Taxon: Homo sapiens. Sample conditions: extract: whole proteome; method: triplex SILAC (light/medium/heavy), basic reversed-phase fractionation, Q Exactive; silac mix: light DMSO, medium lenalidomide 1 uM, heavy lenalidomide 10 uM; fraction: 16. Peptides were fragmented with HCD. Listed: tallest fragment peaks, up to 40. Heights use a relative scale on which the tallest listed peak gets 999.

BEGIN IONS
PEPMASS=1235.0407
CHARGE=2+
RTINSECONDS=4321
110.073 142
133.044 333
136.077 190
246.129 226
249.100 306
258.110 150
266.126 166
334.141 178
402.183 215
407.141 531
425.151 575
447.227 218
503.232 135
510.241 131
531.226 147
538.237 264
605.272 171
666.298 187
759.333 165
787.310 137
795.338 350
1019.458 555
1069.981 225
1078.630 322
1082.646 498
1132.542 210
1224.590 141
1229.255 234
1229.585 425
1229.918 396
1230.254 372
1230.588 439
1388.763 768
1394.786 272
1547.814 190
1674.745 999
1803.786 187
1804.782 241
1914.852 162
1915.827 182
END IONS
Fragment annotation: imm H at 110.073 | imm C(cam) at 133.044 | imm Y at 136.077 | C[Carbamidomethyl]IQ internal at 402.183 | b3-H2O at 407.141 | b3 at 425.151 | TC[Carbamidomethyl]IQ internal at 503.232 | a4 at 510.241 | C[Carbamidomethyl]IQE internal at 531.226 | b4 at 538.237 | b5 at 666.298 | y6 at 759.333 | PYHEME internal at 787.310 | b6 at 795.338 | y8 at 1019.458 | y9 at 1132.542 | y14 at 1674.745 | y15 at 1803.786 | y15 iso1 at 1804.782
Plausible peptides: {"YTC[Carbamidomethyl]IQEPNESDLPYHEMETL": "90%"}
Chemical formula: C106H157N25O39S2
Monoisotopic mass: 2468.0512 Da
Mass error: +6.3 ppm